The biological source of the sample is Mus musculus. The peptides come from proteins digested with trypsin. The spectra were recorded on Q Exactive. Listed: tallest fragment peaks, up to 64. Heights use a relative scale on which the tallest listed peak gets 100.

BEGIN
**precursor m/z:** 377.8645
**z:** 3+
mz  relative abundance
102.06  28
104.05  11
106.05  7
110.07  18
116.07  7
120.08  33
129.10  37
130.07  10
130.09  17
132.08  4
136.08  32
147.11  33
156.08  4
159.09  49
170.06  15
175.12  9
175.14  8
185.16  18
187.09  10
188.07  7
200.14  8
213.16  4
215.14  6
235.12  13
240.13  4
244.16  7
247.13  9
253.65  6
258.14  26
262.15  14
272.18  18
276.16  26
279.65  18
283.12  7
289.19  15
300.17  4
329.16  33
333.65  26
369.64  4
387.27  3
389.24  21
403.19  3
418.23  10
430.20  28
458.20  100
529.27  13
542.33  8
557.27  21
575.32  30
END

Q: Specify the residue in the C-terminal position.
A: Lysine, symbol K.

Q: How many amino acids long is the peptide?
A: 9 residues long.

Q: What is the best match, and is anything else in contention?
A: RGDEVWIEK
Confidence: 99%

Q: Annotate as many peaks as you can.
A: 147.11 y1, 276.16 y2, 389.24 y3, 575.32 y4, 329.16 b3, 458.20 b4, 557.27 b5, 129.10 y1-H2O, 130.09 y1-NH3, 258.14 y2-H2O, 279.65 y4-NH3++, 156.08 b3-H2O++, 430.20 a4, 529.27 a5, 272.18 int. WI-CO, 300.17 int. WI, 102.06 imm(E), 159.09 imm(W)

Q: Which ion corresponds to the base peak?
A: m/z 458.20 is identified as b4, representing the first 4 residues (RGDE), charge 1+.